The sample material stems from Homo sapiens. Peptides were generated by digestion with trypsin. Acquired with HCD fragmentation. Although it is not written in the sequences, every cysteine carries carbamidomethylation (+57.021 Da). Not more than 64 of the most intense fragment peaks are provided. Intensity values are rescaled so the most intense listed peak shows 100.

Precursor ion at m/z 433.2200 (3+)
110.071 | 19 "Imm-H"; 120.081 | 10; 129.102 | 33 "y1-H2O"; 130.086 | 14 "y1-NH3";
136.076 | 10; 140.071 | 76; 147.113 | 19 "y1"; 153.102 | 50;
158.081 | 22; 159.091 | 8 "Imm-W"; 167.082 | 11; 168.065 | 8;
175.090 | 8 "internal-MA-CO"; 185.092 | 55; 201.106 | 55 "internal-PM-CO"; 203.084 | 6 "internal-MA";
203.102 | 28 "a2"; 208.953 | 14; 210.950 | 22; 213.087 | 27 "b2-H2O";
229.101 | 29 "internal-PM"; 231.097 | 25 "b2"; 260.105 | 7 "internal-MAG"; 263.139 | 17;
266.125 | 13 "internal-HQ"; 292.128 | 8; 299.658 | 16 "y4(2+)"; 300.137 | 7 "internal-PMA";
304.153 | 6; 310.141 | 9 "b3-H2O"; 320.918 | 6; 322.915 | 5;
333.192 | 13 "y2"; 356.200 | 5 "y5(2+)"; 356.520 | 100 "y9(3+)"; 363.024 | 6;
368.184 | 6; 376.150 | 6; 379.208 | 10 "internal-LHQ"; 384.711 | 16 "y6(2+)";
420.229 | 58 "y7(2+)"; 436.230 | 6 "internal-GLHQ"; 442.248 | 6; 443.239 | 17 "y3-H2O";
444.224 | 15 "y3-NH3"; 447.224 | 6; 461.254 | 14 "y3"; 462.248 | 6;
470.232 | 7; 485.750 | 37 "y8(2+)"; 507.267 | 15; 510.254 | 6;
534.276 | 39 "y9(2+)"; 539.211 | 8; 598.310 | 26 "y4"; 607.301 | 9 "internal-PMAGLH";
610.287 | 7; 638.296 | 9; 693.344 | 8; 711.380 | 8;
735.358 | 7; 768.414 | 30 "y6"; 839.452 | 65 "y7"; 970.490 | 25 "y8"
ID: ETPMAGLHQWK
Certainty: highly likely
Modifications: none
Calculated mass: 1296.6285 Da
Intensity explained: 65%
Backbone bonds with an ion: 9 of 10
Species: Homo sapiens
Neutral mass: 1296.638 Da
Stretches of unproven order: E1-T2